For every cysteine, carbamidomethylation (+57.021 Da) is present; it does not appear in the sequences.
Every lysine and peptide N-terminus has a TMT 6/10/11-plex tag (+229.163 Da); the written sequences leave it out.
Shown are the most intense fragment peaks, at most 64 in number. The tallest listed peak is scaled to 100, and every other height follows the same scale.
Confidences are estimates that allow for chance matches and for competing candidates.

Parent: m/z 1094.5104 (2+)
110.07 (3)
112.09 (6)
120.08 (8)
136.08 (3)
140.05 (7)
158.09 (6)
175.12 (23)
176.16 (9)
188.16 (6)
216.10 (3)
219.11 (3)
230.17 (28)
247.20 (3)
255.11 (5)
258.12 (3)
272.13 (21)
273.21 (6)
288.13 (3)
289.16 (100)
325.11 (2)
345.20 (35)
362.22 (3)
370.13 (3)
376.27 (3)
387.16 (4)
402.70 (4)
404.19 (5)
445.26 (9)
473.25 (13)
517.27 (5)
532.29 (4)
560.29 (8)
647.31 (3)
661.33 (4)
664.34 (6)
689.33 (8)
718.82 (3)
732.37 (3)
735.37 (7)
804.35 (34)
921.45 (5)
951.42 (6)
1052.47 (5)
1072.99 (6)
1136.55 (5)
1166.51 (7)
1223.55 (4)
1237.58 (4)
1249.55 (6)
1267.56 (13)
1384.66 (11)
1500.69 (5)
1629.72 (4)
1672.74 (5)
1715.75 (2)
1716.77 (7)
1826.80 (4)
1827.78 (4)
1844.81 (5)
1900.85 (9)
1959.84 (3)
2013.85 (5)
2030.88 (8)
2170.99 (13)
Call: DQSEDFTNTWAFLDNR, probability 99%
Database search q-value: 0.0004
Protein's organism: Nematostella vectensis
Assignments:
- 175.12: y1
- 289.16: y2
- 404.19: y3
- 517.27: y4
- 664.34: y5
- 735.37: y6
- 921.45: y7
- 1136.55: y9
- 1237.58: y10
- 1384.66: y11
- 1715.75: y14
- 345.20: b1
- 473.25: b2
- 560.29: b3
- 689.33: b4
- 804.35: b5
- 951.42: b6
- 1052.47: b7
- 1166.51: b8
- 1267.56: b9
- 158.09: y1-NH3
- 272.13: y2-NH3
- 387.16: y3-NH3
- 647.31: y5-NH3
- 1826.80: y15-NH3
- 1249.55: b9-H2O
- 445.26: a2
- 532.29: a3
- 661.33: a4
- 216.10: internal-QS
- 219.11: internal-AF
- 258.12: internal-WA
- 288.13: internal-TW
- 112.09: imm R-NH3
- 120.08: imm F
- 230.17: cleaved tag

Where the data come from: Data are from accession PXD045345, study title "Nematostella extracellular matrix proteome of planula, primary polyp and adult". The sample originates from Nematostella vectensis. The sample: material: decellularized mesoglea (extracellular matrix). Enzymatic digestion was performed using trypsin. The measurements were made on Q Exactive.